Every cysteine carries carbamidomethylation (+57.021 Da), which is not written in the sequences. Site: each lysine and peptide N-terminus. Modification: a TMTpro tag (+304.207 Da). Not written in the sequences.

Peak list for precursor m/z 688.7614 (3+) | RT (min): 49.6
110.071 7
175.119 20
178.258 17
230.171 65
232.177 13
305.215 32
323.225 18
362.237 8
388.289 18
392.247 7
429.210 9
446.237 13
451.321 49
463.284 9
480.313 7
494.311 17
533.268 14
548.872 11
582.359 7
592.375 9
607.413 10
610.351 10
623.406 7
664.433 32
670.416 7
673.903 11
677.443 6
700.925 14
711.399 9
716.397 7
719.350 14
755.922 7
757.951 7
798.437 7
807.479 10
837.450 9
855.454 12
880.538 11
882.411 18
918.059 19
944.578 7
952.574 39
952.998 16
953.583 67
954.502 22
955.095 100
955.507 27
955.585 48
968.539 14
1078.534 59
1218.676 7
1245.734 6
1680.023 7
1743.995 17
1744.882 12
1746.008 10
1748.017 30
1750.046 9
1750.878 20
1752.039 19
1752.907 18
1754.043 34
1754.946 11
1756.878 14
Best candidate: GTFTSGLKGGVK (confidence 0.99)
Modified residues: only the fixed ones; Error: +3.1 ppm; Matched intensity: 22%; Cleavages seen: 11 of 11; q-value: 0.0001; From protein: Succinate--CoA ligase [ADP-forming] subunit beta, mitochondrial (Sucla2, Q9Z2I9); Organism: Mus musculus; Measured neutral mass: 2063.262 Da; Order not shown by the fragments: none
Identified fragments: 305.215 intact tag | 362.237 b1 | 451.321 y1 | 463.284 b2 | 548.872 y5 2+ | 582.359 a3 | 607.413 y3 | 610.351 b3 | 664.433 y4 | 677.443 y8 2+ | 700.925 b8 2+ | 711.399 b4 | 757.951 b10 2+ | 798.437 b5 | 807.479 b11 2+ | 837.450 b6-H2O | 855.454 b6 | 968.539 b7
Likely co-fragmented peptide: SYKPVYWSPSSR (3+), giving 175.119 y1 | 446.237 y4 | 533.268 y5 | 719.350 y6 | 882.411 y7 | 1078.534 y9

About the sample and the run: In terms of species, the sample is from Mus musculus. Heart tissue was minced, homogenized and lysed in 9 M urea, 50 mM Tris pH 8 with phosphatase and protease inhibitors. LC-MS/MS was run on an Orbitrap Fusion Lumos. Recorded for this sample: material: heart. Proteolysis: trypsin. Measured on Orbitrap Fusion Lumos (HCD).